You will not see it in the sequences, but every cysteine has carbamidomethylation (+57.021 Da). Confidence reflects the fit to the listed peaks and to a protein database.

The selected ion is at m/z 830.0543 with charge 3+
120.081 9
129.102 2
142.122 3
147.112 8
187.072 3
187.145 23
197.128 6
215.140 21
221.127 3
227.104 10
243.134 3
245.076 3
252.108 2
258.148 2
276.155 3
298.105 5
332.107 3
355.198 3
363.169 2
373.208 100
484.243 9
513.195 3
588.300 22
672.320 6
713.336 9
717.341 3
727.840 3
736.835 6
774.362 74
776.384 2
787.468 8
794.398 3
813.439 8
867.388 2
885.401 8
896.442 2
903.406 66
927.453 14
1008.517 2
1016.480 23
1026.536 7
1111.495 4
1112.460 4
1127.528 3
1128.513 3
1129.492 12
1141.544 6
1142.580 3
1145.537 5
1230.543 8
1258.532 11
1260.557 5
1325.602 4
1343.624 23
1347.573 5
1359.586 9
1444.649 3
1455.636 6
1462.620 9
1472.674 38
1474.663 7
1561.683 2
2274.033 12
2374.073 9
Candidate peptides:
1. ITFNVNHTVDSDELEGESQPEK (almost certain)
Modified residues: none
Chemical formula: C105H162N28O42
Bonds covered: 13 of 21
Species: Trichoplusia ni
Neutral mass: 2487.141 Da
Peak assignments: y1 147.112, y2 276.155, y3 373.208, y5 588.300, y6 717.341, y7 774.362, y8 903.406, y9 1016.480, y10 1145.537, y11 1260.557, y13 1462.620, y14 1561.683, y20 2274.033, b2 215.140, b9 1026.536, b12 1343.624, b12++ 672.320, b13 1472.674, b13++ 736.835, y1-H2O 129.102, y2-H2O 258.148, y3-H2O 355.198, y4-NH3 484.243, y8-H2O 885.401, y10-H2O 1127.528, y10-NH3 1128.513, b2-H2O 197.128, b9-H2O 1008.517, b12-H2O 1325.602, b13-NH3 1455.636, b13-H2O++ 727.840, a2 187.145, int EG 187.072, int PE 227.104, int EL 243.134, int DE 245.076, int NH 252.108, int SDE 332.107, int TFN 363.169, immonium F 120.081

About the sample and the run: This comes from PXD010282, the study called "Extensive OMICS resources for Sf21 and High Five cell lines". The study's record names Spodoptera frugiperda and Trichoplusia ni. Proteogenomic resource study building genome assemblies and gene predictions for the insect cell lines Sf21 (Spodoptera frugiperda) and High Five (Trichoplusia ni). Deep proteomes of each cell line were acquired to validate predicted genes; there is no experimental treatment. Enzyme: trypsin. Peaks come from MaxQuant's processed lists, in which most multiply charged fragments are given as 1+.